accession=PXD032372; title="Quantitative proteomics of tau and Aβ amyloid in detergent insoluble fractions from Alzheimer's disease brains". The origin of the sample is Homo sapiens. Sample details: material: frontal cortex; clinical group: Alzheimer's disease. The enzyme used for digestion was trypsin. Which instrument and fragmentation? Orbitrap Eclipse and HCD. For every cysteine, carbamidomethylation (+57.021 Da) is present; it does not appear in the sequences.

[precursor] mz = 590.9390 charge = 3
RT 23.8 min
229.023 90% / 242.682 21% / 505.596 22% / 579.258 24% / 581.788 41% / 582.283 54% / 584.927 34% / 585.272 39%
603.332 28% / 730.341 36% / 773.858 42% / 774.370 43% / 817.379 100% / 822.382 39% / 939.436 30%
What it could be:
1) HSSPTEERDEPAYPR (90%)
Formula: C74H111N23O28
Calculated monoisotopic mass: 1769.7969 Da
Mass error: -1.0 ppm
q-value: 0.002
Protein match: Mitogen-activated protein kinase kinase kinase 4 (MAP3K4, Q9Y6R4)
Protein positions: 1250-1264
Protein's organism: Homo sapiens
Observed mass: 1769.795 Da
Order not fixed by the main ion series: P4-E10, P11-R15
Matched peaks: y5 at 603.332, y12++ at 730.341, y13++ at 773.858, y14++ at 817.379, prec-H2O+++ at 584.927, prec-NH3+++ at 585.272